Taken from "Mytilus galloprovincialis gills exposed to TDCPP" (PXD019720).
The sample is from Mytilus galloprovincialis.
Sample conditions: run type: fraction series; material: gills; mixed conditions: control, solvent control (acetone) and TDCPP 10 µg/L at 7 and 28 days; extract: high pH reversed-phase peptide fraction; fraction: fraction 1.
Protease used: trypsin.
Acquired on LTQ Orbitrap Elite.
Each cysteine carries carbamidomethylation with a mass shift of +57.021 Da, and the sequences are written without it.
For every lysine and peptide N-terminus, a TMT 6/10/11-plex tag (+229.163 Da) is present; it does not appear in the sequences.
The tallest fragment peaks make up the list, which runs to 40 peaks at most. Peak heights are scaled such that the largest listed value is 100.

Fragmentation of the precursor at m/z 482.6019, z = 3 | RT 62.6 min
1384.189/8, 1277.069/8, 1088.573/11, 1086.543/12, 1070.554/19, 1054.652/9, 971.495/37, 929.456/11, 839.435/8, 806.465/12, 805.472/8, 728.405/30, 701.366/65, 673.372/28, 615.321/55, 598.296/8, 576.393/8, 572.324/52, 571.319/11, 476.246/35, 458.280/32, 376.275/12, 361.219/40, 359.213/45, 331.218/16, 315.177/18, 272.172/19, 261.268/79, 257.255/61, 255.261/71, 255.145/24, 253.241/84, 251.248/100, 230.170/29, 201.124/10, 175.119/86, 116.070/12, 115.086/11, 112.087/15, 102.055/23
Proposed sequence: EVNEIRDSVR
Estimated probability: 0.99
Runners-up: none close
Chemical formula: C57[13C]4H105N18[15N]O21
Calculated mass: 1444.7837 Da
Intensity explained: 50%
Bonds covered: 7 of 9
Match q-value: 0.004
Measured neutral mass: 1444.784 Da
Fragment annotation: 175.12: y1, 361.22: y3, 476.25: y4, 359.21: b1, 458.28: b2, 572.32: b3, 701.37: b4, 615.32: y5-NH3, 728.41: y6-NH3, 971.50: y8-NH3, 1070.55: y9-NH3, 331.22: a1, 673.37: a4, 102.06: E immonium, 112.09: R-NH3 immonium, 230.17: tag ion